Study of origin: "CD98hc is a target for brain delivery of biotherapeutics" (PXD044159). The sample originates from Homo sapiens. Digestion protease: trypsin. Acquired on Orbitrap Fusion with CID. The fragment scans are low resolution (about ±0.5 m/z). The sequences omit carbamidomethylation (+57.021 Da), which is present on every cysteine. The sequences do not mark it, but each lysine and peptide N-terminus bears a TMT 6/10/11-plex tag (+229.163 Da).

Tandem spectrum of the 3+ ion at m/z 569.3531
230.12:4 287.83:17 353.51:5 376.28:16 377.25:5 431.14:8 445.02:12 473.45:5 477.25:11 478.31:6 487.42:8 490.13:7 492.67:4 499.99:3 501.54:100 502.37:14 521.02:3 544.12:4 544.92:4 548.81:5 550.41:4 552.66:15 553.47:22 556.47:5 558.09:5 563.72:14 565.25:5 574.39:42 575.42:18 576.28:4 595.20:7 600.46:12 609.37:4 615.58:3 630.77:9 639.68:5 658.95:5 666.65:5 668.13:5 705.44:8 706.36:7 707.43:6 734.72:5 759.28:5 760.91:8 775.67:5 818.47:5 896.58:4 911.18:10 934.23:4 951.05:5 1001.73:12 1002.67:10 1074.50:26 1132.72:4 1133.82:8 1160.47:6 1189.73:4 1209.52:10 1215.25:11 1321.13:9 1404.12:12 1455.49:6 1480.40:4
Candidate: RLEFILMPTK, probability 0.99
Modified residues: only the fixed ones
Chemical formula: C74[13C]8H138N16[15N]2O18S
Theoretical neutral mass: 1705.0366 Da
Intensity explained: 48%
Bonds covered: 5 of 9
Measured neutral mass: 1705.037 Da
Peak labels: 287.83 [y3++]; 376.28 [y1]; 377.25 [y1 isotope]; 445.02 [b5++]; 477.25 [y2]; 501.54 [b6++]; 556.47 [y3-H2O]; 563.72 [prec-H2O+++]; 574.39 [y3]; 575.42 [y3 isotope]; 600.46 [a3]; 615.58 [b8++]; 705.44 [y4]; 818.47 [y5]; 1001.73 [b6]; 1002.67 [b6 isotope]; 1132.72 [b7]; 1189.73 [y8-H2O]